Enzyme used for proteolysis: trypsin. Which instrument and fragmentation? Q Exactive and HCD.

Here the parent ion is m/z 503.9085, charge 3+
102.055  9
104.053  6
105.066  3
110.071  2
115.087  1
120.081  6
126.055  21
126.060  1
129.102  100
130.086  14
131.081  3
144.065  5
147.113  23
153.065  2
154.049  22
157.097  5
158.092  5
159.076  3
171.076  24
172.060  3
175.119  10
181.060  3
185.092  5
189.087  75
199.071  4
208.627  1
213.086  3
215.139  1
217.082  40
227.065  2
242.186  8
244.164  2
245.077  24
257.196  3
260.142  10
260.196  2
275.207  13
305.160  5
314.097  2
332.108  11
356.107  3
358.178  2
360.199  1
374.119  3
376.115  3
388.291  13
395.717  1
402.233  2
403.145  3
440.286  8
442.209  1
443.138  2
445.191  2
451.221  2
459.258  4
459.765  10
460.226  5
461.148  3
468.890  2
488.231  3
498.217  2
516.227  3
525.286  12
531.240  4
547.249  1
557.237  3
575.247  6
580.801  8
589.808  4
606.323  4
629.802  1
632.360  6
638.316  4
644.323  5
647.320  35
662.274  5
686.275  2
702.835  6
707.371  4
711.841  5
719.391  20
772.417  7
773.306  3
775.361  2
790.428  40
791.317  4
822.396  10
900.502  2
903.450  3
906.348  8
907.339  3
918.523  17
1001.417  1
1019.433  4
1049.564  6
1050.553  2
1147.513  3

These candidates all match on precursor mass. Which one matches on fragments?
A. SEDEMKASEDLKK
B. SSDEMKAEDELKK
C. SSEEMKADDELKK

Pick A, SEDEMKASEDLKK.

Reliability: 99%
Annotated peaks: [(102.055, "imm E"), (104.053, "imm M"), (129.102, "y1-H2O"), (130.086, "y1-NH3"), (131.081, "internal AS-CO"), (147.113, "y1"), (159.076, "internal AS"), (189.087, "a2"), (199.071, "b2-H2O"), (217.082, "b2"), (227.065, "internal ED-H2O"), (242.186, "internal LK"), (245.077, "internal ED"), (257.196, "y2-H2O"), (260.142, "internal MK"), (275.207, "y2"), (314.097, "b3-H2O"), (332.108, "b3"), (356.107, "internal EDE-H2O"), (360.199, "y6 2+"), (374.119, "internal EDE"), (376.115, "internal DEM"), (388.291, "y3"), (395.717, "y7 2+"), (403.145, "internal ASED"), (443.138, "b4-H2O"), (445.191, "internal SEDL"), (459.765, "y8 2+"), (461.148, "b4"), (525.286, "y9 2+"), (580.801, "y10-H2O 2+"), (589.808, "y10 2+"), (632.360, "y5"), (638.316, "y11-H2O 2+"), (647.320, "y11 2+"), (702.835, "y12-H2O 2+"), (711.841, "y12 2+"), (719.391, "y6"), (772.417, "y7-H2O"), (773.306, "b7-H2O"), (790.428, "y7"), (791.317, "b7"), (918.523, "y8"), (1049.564, "y9")]